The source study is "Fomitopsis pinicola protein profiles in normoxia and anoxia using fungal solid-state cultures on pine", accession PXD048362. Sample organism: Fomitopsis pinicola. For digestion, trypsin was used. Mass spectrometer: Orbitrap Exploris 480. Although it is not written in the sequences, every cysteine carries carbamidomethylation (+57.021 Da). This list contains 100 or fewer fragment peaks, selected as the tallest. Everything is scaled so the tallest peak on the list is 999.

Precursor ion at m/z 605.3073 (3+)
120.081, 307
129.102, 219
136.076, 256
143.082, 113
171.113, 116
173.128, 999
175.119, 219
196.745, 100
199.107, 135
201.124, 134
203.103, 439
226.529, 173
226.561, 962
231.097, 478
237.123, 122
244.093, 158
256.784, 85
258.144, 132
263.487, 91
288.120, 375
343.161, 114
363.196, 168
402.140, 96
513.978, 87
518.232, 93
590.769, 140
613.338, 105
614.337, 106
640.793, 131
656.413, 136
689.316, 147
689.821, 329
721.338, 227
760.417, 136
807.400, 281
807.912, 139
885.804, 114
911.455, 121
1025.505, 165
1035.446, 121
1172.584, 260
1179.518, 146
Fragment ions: {"175.119": "y1 +R", "911.455": "y7", "1025.505": "y8 +N", "1172.584": "y9 +F", "807.400": "y14++", "201.124": "b2 +SL", "258.144": "b3 +G", "173.128": "a2", "244.093": "internal GAD", "343.161": "internal GADV", "120.081": "immonium F", "136.076": "immonium Y"}
Best hit: SLGADVVFNYKTENTR, probability 0.90
PTMs: none | Elemental formula: C79H124N22O27 | Calculated monoisotopic mass: 1812.9006 Da | Error: -0.3 ppm | Share of listed intensity explained: 35% | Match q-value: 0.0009 | Precursor neutral mass: 1812.900 Da